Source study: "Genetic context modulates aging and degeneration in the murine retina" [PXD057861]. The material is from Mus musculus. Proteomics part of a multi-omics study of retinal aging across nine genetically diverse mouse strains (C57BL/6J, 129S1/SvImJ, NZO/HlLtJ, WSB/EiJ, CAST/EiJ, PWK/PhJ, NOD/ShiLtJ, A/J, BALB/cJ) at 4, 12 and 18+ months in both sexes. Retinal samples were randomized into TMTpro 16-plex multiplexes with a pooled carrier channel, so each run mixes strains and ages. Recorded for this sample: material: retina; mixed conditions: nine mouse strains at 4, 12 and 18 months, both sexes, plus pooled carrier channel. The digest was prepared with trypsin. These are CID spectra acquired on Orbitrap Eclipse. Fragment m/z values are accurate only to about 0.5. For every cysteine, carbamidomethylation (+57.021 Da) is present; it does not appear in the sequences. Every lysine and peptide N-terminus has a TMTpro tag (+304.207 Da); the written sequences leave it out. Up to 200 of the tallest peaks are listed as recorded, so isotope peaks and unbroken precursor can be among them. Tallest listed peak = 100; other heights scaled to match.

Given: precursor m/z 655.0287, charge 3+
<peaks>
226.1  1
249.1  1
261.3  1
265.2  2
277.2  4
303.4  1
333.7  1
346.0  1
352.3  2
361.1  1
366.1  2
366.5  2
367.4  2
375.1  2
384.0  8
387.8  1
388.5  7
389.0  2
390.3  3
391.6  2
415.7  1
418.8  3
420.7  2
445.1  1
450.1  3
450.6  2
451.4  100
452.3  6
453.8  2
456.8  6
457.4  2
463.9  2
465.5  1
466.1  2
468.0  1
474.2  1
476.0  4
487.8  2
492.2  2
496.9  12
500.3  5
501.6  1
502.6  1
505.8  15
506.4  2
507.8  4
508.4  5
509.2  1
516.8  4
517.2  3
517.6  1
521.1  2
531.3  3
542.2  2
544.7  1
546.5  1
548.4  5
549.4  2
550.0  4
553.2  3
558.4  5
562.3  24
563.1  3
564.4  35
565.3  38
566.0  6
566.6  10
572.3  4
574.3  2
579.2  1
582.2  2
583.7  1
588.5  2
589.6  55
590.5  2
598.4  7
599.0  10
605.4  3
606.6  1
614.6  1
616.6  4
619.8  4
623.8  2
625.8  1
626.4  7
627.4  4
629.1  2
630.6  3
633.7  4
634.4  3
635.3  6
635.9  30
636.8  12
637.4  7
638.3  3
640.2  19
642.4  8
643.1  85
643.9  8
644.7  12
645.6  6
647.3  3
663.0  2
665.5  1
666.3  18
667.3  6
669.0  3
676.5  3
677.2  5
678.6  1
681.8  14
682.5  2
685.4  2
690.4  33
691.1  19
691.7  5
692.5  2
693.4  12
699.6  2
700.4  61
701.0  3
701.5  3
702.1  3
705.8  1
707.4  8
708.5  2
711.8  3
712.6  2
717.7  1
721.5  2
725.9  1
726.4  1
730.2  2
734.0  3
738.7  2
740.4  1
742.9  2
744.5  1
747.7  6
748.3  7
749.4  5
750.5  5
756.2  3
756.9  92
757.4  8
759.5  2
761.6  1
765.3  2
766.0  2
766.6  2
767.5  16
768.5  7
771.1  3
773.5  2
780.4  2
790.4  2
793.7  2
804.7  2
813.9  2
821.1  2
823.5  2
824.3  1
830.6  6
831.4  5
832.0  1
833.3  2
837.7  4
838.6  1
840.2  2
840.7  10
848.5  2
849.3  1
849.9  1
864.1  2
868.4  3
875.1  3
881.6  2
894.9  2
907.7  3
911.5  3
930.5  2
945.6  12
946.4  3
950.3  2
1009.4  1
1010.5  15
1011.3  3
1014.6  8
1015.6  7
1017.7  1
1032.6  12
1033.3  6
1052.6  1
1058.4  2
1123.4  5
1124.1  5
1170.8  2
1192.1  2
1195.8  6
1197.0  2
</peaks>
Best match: DMDSGTVLFEIK
Est. probability: 99%
Modified residues: only the fixed ones
Formula: C75[13C]14H145N15[15N]4O27S
Theoretical neutral mass: 1962.0629 Da
Precursor mass error: +0.7 ppm
Explained intensity: 35%
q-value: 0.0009
Organism: Mus musculus
Explained peaks: {"451.4": "y1", "452.3": "y1 iso1", "496.9": "b7-H2O++", "505.8": "b7++", "562.3": "b8++", "564.4": "y2", "635.9": "b9++", "666.3": "b3", "667.3": "b3 iso1", "693.4": "y3", "700.4": "b10++", "707.4": "y10++", "756.9": "b11++", "840.7": "y4", "911.5": "b6", "1010.5": "b7", "1011.3": "b7 iso1"}